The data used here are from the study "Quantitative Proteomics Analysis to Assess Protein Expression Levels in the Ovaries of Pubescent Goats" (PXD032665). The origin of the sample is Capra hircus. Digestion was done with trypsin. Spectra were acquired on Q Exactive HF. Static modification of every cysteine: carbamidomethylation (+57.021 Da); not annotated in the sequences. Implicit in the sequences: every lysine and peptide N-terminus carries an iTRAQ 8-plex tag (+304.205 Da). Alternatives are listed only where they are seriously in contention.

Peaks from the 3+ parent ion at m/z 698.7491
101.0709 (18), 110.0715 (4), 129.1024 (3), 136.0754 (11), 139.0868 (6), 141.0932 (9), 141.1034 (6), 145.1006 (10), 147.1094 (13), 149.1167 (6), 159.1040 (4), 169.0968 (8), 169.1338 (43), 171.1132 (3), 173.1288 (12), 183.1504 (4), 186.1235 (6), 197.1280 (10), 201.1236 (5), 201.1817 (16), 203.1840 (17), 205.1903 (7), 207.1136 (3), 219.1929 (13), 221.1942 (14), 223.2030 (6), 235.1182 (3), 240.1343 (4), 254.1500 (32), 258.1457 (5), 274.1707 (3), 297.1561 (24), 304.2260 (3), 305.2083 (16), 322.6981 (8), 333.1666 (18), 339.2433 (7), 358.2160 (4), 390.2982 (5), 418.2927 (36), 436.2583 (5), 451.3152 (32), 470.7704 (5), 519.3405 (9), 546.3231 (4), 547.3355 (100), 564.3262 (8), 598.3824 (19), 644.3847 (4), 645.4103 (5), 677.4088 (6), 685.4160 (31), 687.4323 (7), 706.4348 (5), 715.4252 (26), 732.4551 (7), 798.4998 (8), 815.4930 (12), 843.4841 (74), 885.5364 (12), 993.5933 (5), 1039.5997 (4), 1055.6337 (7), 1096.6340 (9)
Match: LEPAQPVGLSLSFK [99%]
Modifications: only the fixed ones
Elemental formula: C83[13C]14H160N22[15N]2O26
Matched intensity: 69%
Cleavages seen: 12 of 13
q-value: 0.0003
Source protein: Selenocysteine-specific elongation factor (EEFSEC, A0A452FKK8)
Position in protein: 560-573
Fragment ions: 101.07 imm. Q | 169.10 internal PA | 169.13 internal PV-CO | 171.11 internal GL | 173.13 internal LS-CO | 197.13 internal PV | 201.12 internal LS | 240.13 internal GLS-H2O | 254.15 internal PVG | 258.15 internal GLS | 297.16 internal PAQ | 305.21 cleaved tag | 390.30 a1+ | 418.29 b1+ | 451.32 y1+ | 519.34 a2+ | 547.34 b2+ | 598.38 y2+ | 644.38 b3+ | 685.42 y3+ | 687.43 a4+ | 715.43 b4+ | 798.50 y4+ | 815.49 a5+ | 843.48 b5+ | 885.54 y5+ | 1039.60 b7+ | 1055.63 y7+ | 1096.63 b8+